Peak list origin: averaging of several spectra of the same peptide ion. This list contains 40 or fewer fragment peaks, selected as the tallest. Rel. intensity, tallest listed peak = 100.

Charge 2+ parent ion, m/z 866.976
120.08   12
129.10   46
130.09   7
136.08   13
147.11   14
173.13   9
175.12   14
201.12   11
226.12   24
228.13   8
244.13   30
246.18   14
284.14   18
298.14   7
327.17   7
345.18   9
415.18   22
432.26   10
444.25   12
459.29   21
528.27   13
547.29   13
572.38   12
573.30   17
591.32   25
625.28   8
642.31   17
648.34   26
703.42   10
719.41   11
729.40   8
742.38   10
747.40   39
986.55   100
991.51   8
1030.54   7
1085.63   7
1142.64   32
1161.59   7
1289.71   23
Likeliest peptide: VTDKFGVPWMINVVK, probability 99%
PTMs: none
Matched intensity: 86%
Cleavages seen: 10 of 14
Taxon: Escherichia coli
Residues the ladder does not order: V1-T2, D3-K4, P8-W9, N12-V13
Labelled peaks:
120.08   12 [imm F]
129.10   46 [y1-H2O]
130.09   7 [y1-NH3]
136.08   13 [n/a]
147.11   14 [y1]
173.13   9 [a2]
175.12   14 [n/a]
201.12   11 [b2]
226.12   24 [n/a]
228.13   8 [IN internal]
244.13   30 [DK internal]
246.18   14 [y2]
284.14   18 [PW internal]
298.14   7 [b3-H2O]
327.17   7 [TDK-H2O internal]
345.18   9 [TDK internal]
415.18   22 [PWM internal]
432.26   10 [KFGV internal]
444.25   12 [b4]
459.29   21 [y4]
528.27   13 [PWMI internal]
547.29   13 [n/a]
572.38   12 [y5]
573.30   17 [b5-H2O]
591.32   25 [b5]
625.28   8 [n/a]
642.31   17 [PWMIN internal]
648.34   26 [b6]
703.42   10 [y6]
719.41   11 [a7]
729.40   8 [b7-H2O]
742.38   10 [n/a]
747.40   39 [b7]
986.55   100 [y8]
991.51   8 [n/a]
1030.54   7 [b9]
1085.63   7 [y9]
1142.64   32 [y10]
1161.59   7 [n/a]
1289.71   23 [y11]

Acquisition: The sample under study is from Escherichia coli. Fragmentation was carried out by HCD.